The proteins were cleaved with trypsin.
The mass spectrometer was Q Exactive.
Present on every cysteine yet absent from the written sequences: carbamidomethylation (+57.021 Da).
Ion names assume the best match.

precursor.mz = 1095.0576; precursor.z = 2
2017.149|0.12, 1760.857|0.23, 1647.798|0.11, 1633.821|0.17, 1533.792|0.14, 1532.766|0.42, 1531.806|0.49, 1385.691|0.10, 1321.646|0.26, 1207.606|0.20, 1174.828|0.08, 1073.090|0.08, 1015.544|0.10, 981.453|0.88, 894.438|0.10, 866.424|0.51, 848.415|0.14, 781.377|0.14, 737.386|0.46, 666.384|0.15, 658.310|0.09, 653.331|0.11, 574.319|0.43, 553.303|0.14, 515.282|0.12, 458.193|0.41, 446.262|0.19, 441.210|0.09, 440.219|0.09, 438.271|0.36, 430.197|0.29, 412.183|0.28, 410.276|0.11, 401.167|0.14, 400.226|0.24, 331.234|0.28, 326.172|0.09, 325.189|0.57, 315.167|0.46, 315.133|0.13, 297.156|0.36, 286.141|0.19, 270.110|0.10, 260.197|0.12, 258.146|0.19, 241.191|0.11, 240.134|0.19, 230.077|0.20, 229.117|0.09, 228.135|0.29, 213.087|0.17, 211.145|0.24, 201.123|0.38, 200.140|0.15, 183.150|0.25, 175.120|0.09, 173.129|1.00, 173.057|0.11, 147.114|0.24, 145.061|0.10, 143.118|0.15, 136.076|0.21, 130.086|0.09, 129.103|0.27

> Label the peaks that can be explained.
[(173.129, "a2"), (981.453, "y9"), (325.189, "internal-PLN"), (866.424, "y8"), (1531.806, "y14"), (737.386, "y7"), (574.319, "y6"), (201.123, "b2"), (438.271, "internal-PLNI"), (430.197, "b5"), (228.135, "internal-LN"), (331.234, "y3"), (412.183, "b5-H2O"), (129.103, "y1-H2O"), (1321.646, "y12"), (183.150, "internal-PL-CO"), (147.114, "y1"), (211.145, "internal-PL"), (136.076, "Imm-Y"), (230.077, "internal-GN(deam)G"), (1207.606, "y11"), (240.134, "b3-H2O"), (258.146, "b3"), (446.262, "y4"), (286.141, "internal-LGN(deam)"), (213.087, "internal-DP"), (200.140, "internal-LN-CO"), (666.384, "internal-PLNIID"), (848.415, "y8-H2O"), (401.167, "internal-N(deam)GID"), (315.133, "internal-GADA"), (260.197, "y2"), (173.057, "internal-GN(deam)"), (145.061, "internal-GN(deam)-CO"), (229.117, "internal-ID"), (130.086, "y1-NH3"), (326.172, "internal-IDP"), (658.310, "b7")]

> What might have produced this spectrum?
SLGN(deam)GIDPLNIIDEYGADALK - 98%

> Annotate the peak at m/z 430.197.
The signal at m/z 430.197 corresponds to b5, namely the first 5 residues (SLGNG), charge 1+.

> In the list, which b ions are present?
b2, b3, b5 and b7.

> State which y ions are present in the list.
y1, y2, y3, y4, y6, y7, y8, y9, y11, y12 and y14.

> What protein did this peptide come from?
Valine--tRNA ligase (valS, A0AA87NSA3, Treponema medium), residues 542 to 562.